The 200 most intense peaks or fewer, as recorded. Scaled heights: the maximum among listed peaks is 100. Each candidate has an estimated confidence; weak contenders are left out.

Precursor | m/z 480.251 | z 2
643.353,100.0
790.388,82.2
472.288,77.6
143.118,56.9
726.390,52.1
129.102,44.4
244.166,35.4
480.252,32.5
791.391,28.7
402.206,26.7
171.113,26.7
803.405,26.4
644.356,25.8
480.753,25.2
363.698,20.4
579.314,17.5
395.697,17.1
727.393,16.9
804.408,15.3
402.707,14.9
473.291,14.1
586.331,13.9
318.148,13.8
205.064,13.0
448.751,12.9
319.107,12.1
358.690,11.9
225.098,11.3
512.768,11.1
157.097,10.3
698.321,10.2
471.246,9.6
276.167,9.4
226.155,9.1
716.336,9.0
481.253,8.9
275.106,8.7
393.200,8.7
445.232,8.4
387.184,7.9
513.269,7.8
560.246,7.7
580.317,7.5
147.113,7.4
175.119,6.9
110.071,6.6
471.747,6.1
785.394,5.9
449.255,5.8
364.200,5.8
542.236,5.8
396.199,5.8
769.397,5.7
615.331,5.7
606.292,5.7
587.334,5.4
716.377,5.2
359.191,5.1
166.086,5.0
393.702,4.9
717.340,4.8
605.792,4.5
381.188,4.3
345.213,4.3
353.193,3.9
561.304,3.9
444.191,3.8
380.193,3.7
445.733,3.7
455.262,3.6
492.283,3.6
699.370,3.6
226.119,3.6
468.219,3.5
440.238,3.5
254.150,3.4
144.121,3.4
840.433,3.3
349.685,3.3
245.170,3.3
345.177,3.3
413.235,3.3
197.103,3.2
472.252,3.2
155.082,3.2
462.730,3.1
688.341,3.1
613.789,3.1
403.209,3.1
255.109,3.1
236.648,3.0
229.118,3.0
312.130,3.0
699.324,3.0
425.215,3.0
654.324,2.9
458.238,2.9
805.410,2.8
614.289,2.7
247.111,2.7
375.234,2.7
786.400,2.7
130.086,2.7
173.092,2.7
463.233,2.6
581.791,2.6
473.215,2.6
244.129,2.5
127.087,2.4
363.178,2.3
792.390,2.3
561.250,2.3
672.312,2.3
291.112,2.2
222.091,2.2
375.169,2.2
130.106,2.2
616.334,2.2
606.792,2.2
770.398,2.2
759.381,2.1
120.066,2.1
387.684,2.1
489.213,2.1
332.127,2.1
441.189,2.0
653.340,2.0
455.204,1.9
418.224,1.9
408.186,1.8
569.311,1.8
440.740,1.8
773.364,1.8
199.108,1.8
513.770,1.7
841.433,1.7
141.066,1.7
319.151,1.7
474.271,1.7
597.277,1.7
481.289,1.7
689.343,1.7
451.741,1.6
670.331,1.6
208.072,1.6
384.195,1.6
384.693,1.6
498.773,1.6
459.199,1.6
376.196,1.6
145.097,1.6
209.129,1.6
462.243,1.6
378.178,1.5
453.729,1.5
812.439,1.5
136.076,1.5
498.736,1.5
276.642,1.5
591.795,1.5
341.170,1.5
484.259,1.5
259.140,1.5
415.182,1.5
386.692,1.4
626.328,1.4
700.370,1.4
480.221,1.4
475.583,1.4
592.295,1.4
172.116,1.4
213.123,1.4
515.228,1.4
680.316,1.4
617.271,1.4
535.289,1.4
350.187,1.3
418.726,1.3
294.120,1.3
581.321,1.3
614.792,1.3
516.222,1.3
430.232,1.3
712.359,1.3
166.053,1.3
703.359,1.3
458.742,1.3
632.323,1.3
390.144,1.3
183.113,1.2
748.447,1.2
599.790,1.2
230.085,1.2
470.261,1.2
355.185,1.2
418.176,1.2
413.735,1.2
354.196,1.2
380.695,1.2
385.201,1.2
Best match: GVSHSFTPK (prob. 99%)
Mods: none; Molecular formula: C43H66N12O13; Calculated monoisotopic mass: 958.4872 Da; Cleavages seen: 8 of 8; Protein's organism: Homo sapiens
Fragment ions: Imm-H 110.071 | a2 129.102 | y1-17 130.086 | a2 M+1 130.106 | y1 147.113 | b2 157.097 | b3-18 226.119 | y2-18 226.155 | b3 244.129 | y2 244.166 | y2 M+1 245.170 | int SHS-18 294.120 | int SHS 312.130 | y3 345.213 | y6-18^2+ 349.685 | y6-18^2+ M+1 350.187 | a4 353.193 | a4 M+1 354.196 | y6^2+ 358.690 | y6^2+ M+1 359.191 | b4-18 363.178 | b4 381.188 | y7-18^2+ 393.200 | y7-18^2+ M+1 393.702 | y7^2+ 402.206 | y7^2+ M+1 402.707 | y7^2+ M+2 403.209 | y8^2+ 451.741 | int SHSF 459.199 | b5 468.219 | parent-18^2+ 471.246 | parent-18^2+ M+1 471.747 | parent-18^2+ M+2 472.252 | int HSFT 473.215 | y4-18 474.271 | parent^2+ 480.252 | parent^2+ M+1 480.753 | parent^2+ M+2 481.253 | y4 492.283 | y5-18 561.304 | y5 579.314 | y5 M+1 580.317 | y5 M+2 581.321 | b6-18 597.277 | a7 688.341 | a7 M+1 689.343 | b7-18 698.321 | b7-18 M+1 699.324 | b7 716.336 | y6 716.377 | b7 M+1 717.340 | y7-18 785.394 | y7-18 M+1 786.400 | y7 803.405 | y7 M+1 804.408 | y7 M+2 805.410
Probably co-isolated: AVM(ox)GNPVTR, 2+, precursor 480.75. Ions: b2 171.113 | y1 175.119 | y2 276.167 | b3 318.148 | b4 375.169 | y3 375.234 | y4 472.288 | b5 489.213 | y5 586.331 | y6 643.353 | y7 790.388

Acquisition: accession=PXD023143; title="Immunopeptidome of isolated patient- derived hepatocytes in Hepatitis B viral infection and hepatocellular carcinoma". The specimen is from Homo sapiens. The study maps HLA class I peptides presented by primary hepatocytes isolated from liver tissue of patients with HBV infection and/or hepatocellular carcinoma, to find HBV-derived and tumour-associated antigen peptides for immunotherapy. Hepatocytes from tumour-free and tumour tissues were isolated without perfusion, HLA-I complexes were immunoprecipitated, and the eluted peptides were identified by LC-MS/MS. Recorded for this sample: extract: HLA-I bound peptides (immunoprecipitation). A protease was not used on the sample before the peptides were measured. Acquisition: HCD on Orbitrap Fusion Lumos.